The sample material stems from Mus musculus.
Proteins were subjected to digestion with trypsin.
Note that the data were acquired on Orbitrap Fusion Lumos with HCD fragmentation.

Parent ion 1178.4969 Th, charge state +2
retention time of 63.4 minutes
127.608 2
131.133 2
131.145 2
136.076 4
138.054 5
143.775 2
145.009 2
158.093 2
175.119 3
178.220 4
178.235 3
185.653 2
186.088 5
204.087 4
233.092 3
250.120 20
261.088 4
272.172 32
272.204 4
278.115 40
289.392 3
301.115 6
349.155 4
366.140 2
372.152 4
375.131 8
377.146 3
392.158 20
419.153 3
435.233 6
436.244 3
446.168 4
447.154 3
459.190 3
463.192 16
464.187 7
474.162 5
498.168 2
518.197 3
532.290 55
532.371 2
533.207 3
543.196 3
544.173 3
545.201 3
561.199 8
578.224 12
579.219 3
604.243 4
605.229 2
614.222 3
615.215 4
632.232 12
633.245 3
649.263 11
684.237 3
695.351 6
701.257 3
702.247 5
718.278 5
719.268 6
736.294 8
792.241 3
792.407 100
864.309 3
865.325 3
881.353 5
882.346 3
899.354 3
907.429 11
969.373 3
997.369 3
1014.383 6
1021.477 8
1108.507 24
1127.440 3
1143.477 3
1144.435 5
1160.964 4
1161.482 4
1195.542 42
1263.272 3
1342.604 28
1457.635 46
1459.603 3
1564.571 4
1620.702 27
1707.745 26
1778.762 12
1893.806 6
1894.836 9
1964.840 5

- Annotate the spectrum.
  {"175.119": "y1 +R", "272.172": "y2 +P", "435.233": "y3 +Y", "532.290": "y4 +P", "695.351": "y5 +Y", "792.407": "y6 +P", "907.429": "y7 +D", "1021.477": "y8 +N", "1108.507": "y9 +S", "1195.542": "y10 +S", "1342.604": "y11 +F", "1457.635": "y12 +D", "1620.702": "y13 +Y", "1707.745": "y14 +S", "1778.762": "y15 +A", "1893.806": "y16 +D", "1964.840": "y17 +A", "278.115": "b2 +NY", "392.158": "b3 +N", "463.192": "b4 +A", "578.224": "b5 +D", "649.263": "b6 +A", "736.294": "b7 +S", "899.354": "b8 +Y", "1014.383": "b9 +D", "1564.571": "b14", "158.093": "y1-NH3", "261.088": "b2-NH3", "375.131": "b3-NH3", "446.168": "b4-NH3", "561.199": "b5-NH3", "632.232": "b6-NH3", "718.278": "b7-H2O", "719.268": "b7-NH3", "881.353": "b8-H2O", "997.369": "b9-NH3", "1144.435": "b10-NH3", "250.120": "a2", "186.088": "int. NA", "301.115": "int. NAD", "372.152": "int. NADA", "136.076": "immonium Y"}

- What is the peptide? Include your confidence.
  NYNADASYDFSSNDPYPYPR [0.99]